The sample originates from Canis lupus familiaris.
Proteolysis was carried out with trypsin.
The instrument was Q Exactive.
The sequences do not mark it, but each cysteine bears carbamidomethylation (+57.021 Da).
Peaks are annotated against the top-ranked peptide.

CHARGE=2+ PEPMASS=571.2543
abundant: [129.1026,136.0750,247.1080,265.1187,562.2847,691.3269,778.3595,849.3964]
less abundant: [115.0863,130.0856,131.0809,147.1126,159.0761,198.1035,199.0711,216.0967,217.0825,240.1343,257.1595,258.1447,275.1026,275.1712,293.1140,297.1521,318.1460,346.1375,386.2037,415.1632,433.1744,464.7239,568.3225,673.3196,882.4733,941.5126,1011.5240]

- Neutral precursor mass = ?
  M = (m/z − 1.00728) × 2 = 1140.494 Da.

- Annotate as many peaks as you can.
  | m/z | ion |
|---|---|
| 147.11 | y1 +K |
| 275.17 | y2 +Q |
| 562.28 | y5 +SAE |
| 691.33 | y6 +E |
| 778.36 | y7 +S |
| 849.40 | y8 +A |
| 293.11 | b2 +EY |
| 129.10 | y1-18 |
| 130.09 | y1-17 |
| 257.16 | y2-18 |
| 258.14 | y2-17 |
| 386.20 | y3-18 |
| 673.32 | y6-18 |
| 275.10 | b2-18 |
| 346.14 | b3-18 |
| 433.17 | b4-18 |
| 265.12 | a2 |
| 131.08 | internal-AS-28 |
| 159.08 | internal-AS |
| 199.07 | internal-SE-18 |
| 217.08 | internal-SE |
| 136.08 | imm. Y |

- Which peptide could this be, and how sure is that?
  - EYASESAEQK (confident, 99%)

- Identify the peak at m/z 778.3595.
  That peak, m/z 778.3595, is y7: the last 7 residues (SESAEQK), charge 1+.

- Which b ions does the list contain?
  b2.